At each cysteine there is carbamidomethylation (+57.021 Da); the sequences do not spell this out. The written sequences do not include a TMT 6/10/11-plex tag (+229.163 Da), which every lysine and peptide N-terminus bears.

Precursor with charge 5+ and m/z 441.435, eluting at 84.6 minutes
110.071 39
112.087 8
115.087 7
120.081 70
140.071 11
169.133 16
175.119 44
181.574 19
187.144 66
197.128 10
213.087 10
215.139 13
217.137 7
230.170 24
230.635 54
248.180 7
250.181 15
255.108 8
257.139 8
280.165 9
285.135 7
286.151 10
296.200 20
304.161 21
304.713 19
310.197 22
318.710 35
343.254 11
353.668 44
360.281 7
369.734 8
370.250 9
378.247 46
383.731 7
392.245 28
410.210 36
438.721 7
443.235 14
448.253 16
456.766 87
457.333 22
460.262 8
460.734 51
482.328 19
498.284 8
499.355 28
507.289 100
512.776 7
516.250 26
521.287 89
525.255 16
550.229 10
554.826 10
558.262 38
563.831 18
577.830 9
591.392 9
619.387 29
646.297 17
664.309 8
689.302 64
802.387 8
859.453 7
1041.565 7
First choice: LRHFEELETIMDRER
How sure: 99%
Mods: only the fixed ones
Elemental formula: C92[13C]4H156N27[15N]O29S
Calculated monoisotopic mass: 2202.1418 Da
Bonds covered: 13 of 14
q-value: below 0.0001
Organism: Mus musculus
Observed mass: 2202.139 Da
Identified fragments:
* 110.071 = imm(H)
* 112.087 = imm(R-17)
* 120.081 = imm(F)
* 175.119 = y1
* 187.144 = TI-28 internal
* 197.128 = TI-18 internal
* 215.139 = TI internal
* 230.170 = intact tag
* 230.635 = y3(2+)
* 250.181 = b2(2+)
* 257.139 = HF-28 internal
* 285.135 = HF internal
* 286.151 = y2-18
* 304.161 = y2
* 310.197 = b3-17(2+)
* 318.710 = b3(2+)
* 343.254 = b1
* 353.668 = y5(2+)
* 383.731 = b4-17(2+)
* 392.245 = b4(2+)
* 410.210 = y6(2+)
* 443.235 = y3-17
* 448.253 = b5-17(2+)
* 456.766 = b5(2+)
* 460.262 = y3
* 460.734 = y7(2+)
* 482.328 = b2-17
* 499.355 = b2
* 512.776 = b6-17(2+)
* 516.250 = y8-18(2+)
* 521.287 = b6(2+)
* 525.255 = y8(2+)
* 558.262 = y4-17
* 577.830 = b7(2+)
* 619.387 = b3-17
* 689.302 = y5-17
* 802.387 = y6-17
* 1041.565 = b6

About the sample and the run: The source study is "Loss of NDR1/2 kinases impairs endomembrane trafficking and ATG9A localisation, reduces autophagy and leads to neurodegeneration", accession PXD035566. Biological source: Mus musculus. Sample details: strain: C57BL/6J background; material: hippocampus; time: postnatal day 20; extract: total proteome (phospho-enrichment flow-through), high-pH reversed-phase fraction; tmt mix: 5 control and 5 Ndr1/2 double knockout hippocampi; fraction: high-pH fraction 4. Cleavage enzyme: trypsin. Run on Orbitrap Eclipse, fragmented with HCD.